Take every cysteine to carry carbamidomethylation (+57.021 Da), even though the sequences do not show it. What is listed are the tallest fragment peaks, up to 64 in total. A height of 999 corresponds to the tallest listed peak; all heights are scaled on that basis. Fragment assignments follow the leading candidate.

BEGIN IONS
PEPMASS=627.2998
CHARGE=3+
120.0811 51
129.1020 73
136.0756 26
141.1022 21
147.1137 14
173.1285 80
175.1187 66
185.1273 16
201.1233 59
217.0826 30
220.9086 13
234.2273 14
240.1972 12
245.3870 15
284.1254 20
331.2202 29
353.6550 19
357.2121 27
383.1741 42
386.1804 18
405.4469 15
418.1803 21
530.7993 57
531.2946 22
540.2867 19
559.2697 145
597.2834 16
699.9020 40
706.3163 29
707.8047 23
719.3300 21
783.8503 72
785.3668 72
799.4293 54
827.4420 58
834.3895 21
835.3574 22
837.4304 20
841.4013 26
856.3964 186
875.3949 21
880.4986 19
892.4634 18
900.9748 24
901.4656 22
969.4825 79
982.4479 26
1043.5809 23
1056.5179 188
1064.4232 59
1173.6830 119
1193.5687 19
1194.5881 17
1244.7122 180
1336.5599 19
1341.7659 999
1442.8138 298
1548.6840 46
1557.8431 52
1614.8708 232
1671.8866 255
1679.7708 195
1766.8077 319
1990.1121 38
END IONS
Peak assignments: 175.12 -> y1 | 785.37 -> y6 | 856.40 -> y7 | 969.48 -> y8 | 1056.52 -> y9 | 1193.57 -> y10 | 597.28 -> y10++ | 719.33 -> y12++ | 783.85 -> y13++ | 1679.77 -> y14 | 1766.81 -> y15 | 201.12 -> b2 | 1548.68 -> y13-H2O | 875.39 -> y15-NH3++ | 173.13 -> a2 | 136.08 -> imm Y
Best hit: LSIEDEHSIASYCSIR (prob. 99%)
Mods: only the fixed ones; Cleavages seen: 10 of 15; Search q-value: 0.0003; Protein: RNA helicase (LOC113502214, A0A7E5WGD4); Precursor neutral mass: 1878.878 Da; Residues whose order the peaks leave open: D5-E6, S11-I15

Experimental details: The study covers Spodoptera frugiperda and Trichoplusia ni. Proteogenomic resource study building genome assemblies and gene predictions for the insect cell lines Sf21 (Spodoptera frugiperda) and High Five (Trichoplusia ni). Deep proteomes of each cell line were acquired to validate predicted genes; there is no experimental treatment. Proteins were proteolysed with trypsin. Where isotope peaks gave a fragment's charge, it was converted to its singly charged m/z.